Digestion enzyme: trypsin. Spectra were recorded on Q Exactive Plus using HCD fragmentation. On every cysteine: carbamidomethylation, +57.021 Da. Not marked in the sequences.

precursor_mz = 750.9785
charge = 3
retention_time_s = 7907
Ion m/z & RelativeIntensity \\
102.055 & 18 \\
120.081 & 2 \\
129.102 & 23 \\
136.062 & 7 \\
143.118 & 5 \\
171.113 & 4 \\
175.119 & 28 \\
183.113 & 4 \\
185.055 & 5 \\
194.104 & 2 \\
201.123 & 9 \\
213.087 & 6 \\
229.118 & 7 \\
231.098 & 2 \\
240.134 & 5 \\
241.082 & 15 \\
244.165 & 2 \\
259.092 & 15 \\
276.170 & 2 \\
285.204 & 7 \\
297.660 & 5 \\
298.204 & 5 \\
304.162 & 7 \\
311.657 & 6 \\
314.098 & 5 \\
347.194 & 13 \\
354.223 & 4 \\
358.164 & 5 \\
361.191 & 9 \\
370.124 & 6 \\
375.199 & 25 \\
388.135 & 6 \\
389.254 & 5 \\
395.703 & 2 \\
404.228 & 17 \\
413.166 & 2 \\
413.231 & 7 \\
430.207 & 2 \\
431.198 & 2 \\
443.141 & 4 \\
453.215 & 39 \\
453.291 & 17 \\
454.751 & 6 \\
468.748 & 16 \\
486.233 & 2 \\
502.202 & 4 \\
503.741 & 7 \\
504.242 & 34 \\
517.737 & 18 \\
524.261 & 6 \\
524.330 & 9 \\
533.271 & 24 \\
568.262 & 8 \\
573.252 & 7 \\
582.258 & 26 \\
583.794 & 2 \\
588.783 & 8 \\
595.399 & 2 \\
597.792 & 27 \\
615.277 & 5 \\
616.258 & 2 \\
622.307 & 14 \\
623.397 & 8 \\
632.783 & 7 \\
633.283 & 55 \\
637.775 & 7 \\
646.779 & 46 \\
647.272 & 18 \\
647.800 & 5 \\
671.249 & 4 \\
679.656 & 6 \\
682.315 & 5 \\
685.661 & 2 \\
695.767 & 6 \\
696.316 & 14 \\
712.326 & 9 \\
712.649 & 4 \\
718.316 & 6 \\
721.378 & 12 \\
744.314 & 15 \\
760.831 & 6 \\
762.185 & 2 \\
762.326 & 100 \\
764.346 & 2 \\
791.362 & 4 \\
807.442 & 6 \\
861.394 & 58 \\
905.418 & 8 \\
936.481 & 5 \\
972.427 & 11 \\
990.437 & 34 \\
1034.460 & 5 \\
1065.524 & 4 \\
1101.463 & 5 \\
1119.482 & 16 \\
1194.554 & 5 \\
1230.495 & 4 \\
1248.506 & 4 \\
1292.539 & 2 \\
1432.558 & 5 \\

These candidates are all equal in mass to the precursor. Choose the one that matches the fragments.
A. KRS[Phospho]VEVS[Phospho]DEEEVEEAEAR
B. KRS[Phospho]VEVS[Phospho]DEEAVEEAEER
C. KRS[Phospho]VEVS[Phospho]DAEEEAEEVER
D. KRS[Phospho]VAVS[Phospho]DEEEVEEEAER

D fits best. The b and y ions that match come to 3 for A, 9 for B, 8 for C and 17 for D.

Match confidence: very high
Assignments: imm E at 102.055, int. VA-CO at 143.118, int. VA at 171.113, y1 at 175.119, int. EV-CO at 201.123, int. EV at 229.118, int. EE-CO at 231.098, int. EE-H2O at 241.082, int. EE at 259.092, b2 at 285.204, y2 at 304.162, b5^2 at 311.657, b3-H3PO4 at 354.223, int. EEV at 358.164, b6^2 at 361.191, int. EEE-H2O at 370.124, y3 at 375.199, int. EEE at 388.135, b7-H3PO4^2 at 395.703, y7^2 at 431.198, b8-H3PO4^2 at 453.215, b4-H3PO4 at 453.291, y4-H2O at 486.233, b8^2 at 502.202, y4 at 504.242, b9-H3PO4^2 at 517.737, b5-H3PO4 at 524.330, b10-H3PO4^2 at 582.258, y5-H2O at 615.277, y5-NH3 at 616.258, b5 at 622.307, b6-H3PO4 at 623.397, y5 at 633.283, b11-H3PO4^2 at 646.779, b11^2 at 695.767, b12-H3PO4^2 at 696.316, prec-H3PO4^3 at 718.316, b6 at 721.378, y6-H2O at 744.314, b13-H3PO4^2 at 760.831, y6 at 762.326, y7 at 861.394, b8-H3PO4 at 905.418, y8-H2O at 972.427, y8 at 990.437, b9-H3PO4 at 1034.460, y9-H2O at 1101.463, y9 at 1119.482, y12-H3PO4 at 1432.558